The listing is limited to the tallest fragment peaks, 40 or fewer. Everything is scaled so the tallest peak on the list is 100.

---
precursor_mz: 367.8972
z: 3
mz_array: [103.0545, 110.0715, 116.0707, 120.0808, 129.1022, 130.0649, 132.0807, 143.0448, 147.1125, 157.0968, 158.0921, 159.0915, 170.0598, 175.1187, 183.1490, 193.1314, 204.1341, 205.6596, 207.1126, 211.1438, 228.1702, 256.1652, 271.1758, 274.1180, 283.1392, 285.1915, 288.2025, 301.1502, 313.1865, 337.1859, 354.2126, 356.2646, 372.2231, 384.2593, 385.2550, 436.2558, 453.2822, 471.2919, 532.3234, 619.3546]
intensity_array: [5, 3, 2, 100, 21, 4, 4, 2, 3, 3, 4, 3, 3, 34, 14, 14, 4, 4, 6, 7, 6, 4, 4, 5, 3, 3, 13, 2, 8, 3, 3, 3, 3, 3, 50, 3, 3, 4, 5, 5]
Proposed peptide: VKGVVSFPIR - 99%
Mods: none
Chemical formula: C52H88N14O12
Explained intensity: 75%
Bond coverage: 8 of 9
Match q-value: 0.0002
Observed mass: 1100.670 Da
Matched peaks: 120.0808 [imm. F], 129.1022 [internal GV-CO], 157.0968 [internal GV], 158.0921 [y1-NH3], 175.1187 [y1], 193.1314 [y3²⁺], 211.1438 [b2-NH3], 228.1702 [b2], 256.1652 [internal GVV], 271.1758 [y2-NH3], 285.1915 [b3], 288.2025 [y2], 356.2646 [a4], 384.2593 [b4], 385.2550 [y3], 532.3234 [y4], 619.3546 [y5]

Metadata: Material from Rattus norvegicus was analysed. Recorded for this sample: method: nanoLC-MS/MS, data-dependent acquisition, label-free. Cleavage enzyme: trypsin.